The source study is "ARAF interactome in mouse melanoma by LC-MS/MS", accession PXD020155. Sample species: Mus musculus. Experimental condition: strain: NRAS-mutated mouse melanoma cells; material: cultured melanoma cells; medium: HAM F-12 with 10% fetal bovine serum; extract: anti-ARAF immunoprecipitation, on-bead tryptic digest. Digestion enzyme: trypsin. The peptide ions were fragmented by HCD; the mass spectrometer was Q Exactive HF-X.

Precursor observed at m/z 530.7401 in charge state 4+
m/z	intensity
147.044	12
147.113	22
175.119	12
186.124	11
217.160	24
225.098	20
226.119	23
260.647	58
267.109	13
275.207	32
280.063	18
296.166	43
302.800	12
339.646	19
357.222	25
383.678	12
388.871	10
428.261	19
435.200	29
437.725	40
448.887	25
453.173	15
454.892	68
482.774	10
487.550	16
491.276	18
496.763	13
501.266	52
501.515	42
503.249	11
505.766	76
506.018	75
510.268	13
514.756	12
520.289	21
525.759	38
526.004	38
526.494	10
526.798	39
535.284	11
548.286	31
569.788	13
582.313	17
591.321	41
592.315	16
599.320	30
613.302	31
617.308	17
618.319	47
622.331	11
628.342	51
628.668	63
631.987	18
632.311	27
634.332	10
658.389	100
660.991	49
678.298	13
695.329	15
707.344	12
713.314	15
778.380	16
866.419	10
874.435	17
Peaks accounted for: {"147.113": "y1", "186.124": "y2-H2O", "267.109": "b2", "339.646": "b6-NH3^2", "383.678": "b7^2", "453.173": "b4", "503.249": "y5-CH4SO", "713.314": "b13^2"}
Best candidate: HEDANKAVEEMNGKEM(ox)SGK (0.65) / HEDANKAVEEM(ox)NGKEMSGK (0.25)
Positional isomers that this scan does not fully resolve.
Source protein: Polyadenylate-binding protein (Pabpc4, Q6PHQ9) | Residues: 241-259 | Organism: Mus musculus | Precursor neutral mass: 2118.931 Da